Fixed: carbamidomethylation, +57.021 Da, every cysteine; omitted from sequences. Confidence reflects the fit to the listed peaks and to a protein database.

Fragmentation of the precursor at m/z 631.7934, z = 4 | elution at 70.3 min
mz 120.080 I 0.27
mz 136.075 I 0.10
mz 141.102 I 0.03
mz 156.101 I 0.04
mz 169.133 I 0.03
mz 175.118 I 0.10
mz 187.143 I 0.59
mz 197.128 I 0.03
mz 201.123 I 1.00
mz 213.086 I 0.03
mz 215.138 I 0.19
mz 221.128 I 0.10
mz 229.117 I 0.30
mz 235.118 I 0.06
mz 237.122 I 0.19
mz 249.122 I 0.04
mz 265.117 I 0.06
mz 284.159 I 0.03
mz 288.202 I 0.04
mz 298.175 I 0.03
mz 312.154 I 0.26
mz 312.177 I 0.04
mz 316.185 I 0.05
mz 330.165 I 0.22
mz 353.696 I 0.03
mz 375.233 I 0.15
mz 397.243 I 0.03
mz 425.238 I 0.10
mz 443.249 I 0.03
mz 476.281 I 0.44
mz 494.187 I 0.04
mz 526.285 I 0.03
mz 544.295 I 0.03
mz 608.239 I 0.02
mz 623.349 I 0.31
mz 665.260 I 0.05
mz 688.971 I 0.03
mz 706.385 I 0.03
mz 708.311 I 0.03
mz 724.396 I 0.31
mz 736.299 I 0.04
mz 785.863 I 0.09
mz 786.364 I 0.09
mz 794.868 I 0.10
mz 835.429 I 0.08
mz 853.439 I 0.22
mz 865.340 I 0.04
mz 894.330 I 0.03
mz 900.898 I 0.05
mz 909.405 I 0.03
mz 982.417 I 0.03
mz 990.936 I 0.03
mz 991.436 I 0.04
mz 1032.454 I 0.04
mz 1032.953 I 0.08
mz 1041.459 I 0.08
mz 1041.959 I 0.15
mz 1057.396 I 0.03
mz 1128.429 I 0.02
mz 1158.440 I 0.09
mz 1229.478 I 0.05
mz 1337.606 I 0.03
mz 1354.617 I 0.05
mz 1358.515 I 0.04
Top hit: DITITYNDPHGDSNGAETFTSIR (99%)
Modified residues: none | Monoisotopic mass: 2523.1514 Da | Bond coverage: 14 of 22 | Taxon: Nitrososphaera viennensis | Observed mass: 2523.144 Da
Labelled peaks:
120.080 immonium F
136.075 immonium Y
175.118 y1+
187.143 int(IT-CO)
197.128 int(IT-H2O)
201.123 a2+
213.086 int(DP)
215.138 int(IT)
221.128 int(TF-CO)
229.117 b2+
235.118 int(PH)
237.122 int(TY-CO)
249.122 int(TF)
265.117 int(TY)
288.202 y2+
298.175 int(TIT-H2O)
312.154 b3-H2O+
312.177 y5++
316.185 int(TIT)
330.165 b3+
353.696 y6-H2O++
375.233 y3+
425.238 b4-H2O+
443.249 b4+
476.281 y4+
494.187 int(TYND)
526.285 b5-H2O+
544.295 b5+
608.239 int(PHGDSN)
623.349 y5+
706.385 y6-H2O+
724.396 y6+
785.863 y15-H2O++
786.364 y15-H2O++ isotope
794.868 y15++
835.429 y7-H2O+
853.439 y7+
909.405 y17++
982.417 y18-NH3++
990.936 y18++
991.436 y18++ isotope
1032.454 y19-H2O++
1032.953 y19-NH3++
1041.459 y19++
1041.959 y19++ isotope
1354.617 y13+

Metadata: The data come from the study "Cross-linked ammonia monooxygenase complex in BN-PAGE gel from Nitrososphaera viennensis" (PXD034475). Sample organism: Nitrososphaera viennensis EN76. Digestion: trypsin. Recorded with HCD fragmentation (instrument: Q Exactive HF).